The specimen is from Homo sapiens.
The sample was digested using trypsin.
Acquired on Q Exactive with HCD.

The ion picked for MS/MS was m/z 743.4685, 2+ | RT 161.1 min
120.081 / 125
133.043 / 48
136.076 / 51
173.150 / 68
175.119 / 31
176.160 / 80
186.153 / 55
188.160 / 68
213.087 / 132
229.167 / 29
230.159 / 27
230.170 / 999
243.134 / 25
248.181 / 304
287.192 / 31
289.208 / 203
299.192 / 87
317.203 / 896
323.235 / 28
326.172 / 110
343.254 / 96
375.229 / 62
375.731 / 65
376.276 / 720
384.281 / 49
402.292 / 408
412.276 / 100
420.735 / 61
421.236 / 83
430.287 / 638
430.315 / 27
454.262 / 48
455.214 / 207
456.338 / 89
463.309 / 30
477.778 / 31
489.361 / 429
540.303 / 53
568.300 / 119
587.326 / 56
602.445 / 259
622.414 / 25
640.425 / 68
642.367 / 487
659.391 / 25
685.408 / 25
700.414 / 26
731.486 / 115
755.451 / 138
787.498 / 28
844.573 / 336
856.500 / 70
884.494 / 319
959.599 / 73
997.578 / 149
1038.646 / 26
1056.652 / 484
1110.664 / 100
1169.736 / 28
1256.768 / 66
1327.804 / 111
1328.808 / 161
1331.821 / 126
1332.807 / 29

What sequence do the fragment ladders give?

The precursor, m/z 743.4685 with charge state 2+, has neutral mass 1484.922 Da.

y series, read from the C-terminus, starting from water plus a proton (19.018):
y1 376.276: +357.258 = K(+229.16)
y2 489.361: +113.085 = L/I
y3 602.445: +113.084 = L/I
y4 731.486: +129.041 = E
y5 844.573: +113.087 = L/I
y6 959.599: +115.026 = D
y7 1056.652: +97.053 = P
y8 1169.736: +113.084 = L/I
Whole peptide (MH+) minus the last y ion: 316.19 = S with the terminal +229.16

b series (read from the N-terminus; start 1.007, a proton):
b1 317.203: +316.196 = S with the terminal +229.16
b2 430.287: +113.084 = L/I
b4 642.367: +212.080 = a gap that may be D + P (this step gives no order)
b5 755.451: +113.084 = L/I
b6 884.494: +129.043 = E
b7 997.578: +113.084 = L/I
b8 1110.664: +113.086 = L/I
MH+ less water exceeds the last b ion by 357.26, corresponding to K(+229.16)

(tmt)-SLPDLEILK(tmt), calculated mass 1484.922 Da, is the peptide that was matched. Note that the steps do not separate L from I.

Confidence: confident
Assignments: int PD (213.09), intact tag (230.17), int LE (243.13), a(1) (289.21), b(1) (317.20), int LPD (326.17), y(1) (376.28), a(2) (402.29), b(2)-H2O (412.28), b(2) (430.29), int PDLE (455.21), y(2) (489.36), int PDLEI (568.30), y(3) (602.45), b(4) (642.37), y(4) (731.49), b(5) (755.45), y(5) (844.57), a(6) (856.50), b(6) (884.49), y(6) (959.60), b(7) (997.58), y(7)-H2O (1038.65), y(7) (1056.65), b(8) (1110.66), y(8) (1169.74)